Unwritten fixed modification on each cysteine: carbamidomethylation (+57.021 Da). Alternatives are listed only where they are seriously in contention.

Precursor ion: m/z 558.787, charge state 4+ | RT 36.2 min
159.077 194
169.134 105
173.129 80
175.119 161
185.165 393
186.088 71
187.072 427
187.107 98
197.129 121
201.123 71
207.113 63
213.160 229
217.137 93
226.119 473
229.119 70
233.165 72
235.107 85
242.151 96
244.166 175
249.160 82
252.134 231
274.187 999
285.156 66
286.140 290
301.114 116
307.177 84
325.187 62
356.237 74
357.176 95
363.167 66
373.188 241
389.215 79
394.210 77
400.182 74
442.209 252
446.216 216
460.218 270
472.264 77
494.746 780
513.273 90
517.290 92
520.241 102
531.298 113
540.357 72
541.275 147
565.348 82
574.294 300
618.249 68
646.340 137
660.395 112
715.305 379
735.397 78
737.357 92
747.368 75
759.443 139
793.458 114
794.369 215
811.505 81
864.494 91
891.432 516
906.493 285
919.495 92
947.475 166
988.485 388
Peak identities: 175.119 -> y1+, 274.187 -> y2+, 389.215 -> y3+, 574.294 -> y5+, 737.357 -> y6+, 891.432 -> y8+, 446.216 -> y8++, 988.485 -> y9+, 494.746 -> y9++, 187.072 -> b2+, 286.140 -> b3+, 357.176 -> b4+, 520.241 -> b5+, 159.077 -> a2+, 169.134 -> int(VP-CO), 185.165 -> int(VL-CO), 186.088 -> int(GQ), 197.129 -> int(VP), 201.123 -> int(EV-CO), 207.113 -> int(AY-CO), 213.160 -> int(VL), 229.119 -> int(EV), 235.107 -> int(AY), 252.134 -> int(PPG), 285.156 -> int(GQV), 301.114 -> int(DGQ), 400.182 -> int(DGQV), 618.249 -> int(PGYGQD)
Likeliest peptide: GEVAYIDGQVLVPPGYGQDVR 0.99
PTMs: none | Formula: C100H154N26O32 | Monoisotopic mass: 2231.1222 Da | Bond coverage: 11 of 20 | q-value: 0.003 | Protein: Multifunctional protein CAD (CAD, P27708) | Protein positions: 1790-1810 | Neutral mass: 2231.119 Da | Order taken from the database: G1-E2, I6-V12, P14-G15, G17-Q18

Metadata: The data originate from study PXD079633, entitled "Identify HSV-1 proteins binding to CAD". Origin (species): Homo sapiens. Anti-Flag or IgG agarose pull-down from HSV-1-infected HEK293T expressing Flag-CAD; on-bead DTT/IAA reduction-alkylation, trypsin digestion, C18 desalting; C18 PepMap nanoLC, Q Exactive positive mode, top-14 DDA; Proteome Discoverer SEQUEST with Minora label-free quantification. Conditions of this sample: strain: HEK293T; material: cell lysate; genotype: overexpression of Flag-tagged CAD; treatment: HSV-1 infection. Peptides were generated by digestion with trypsin. Data were collected with HCD fragmentation on Q Exactive.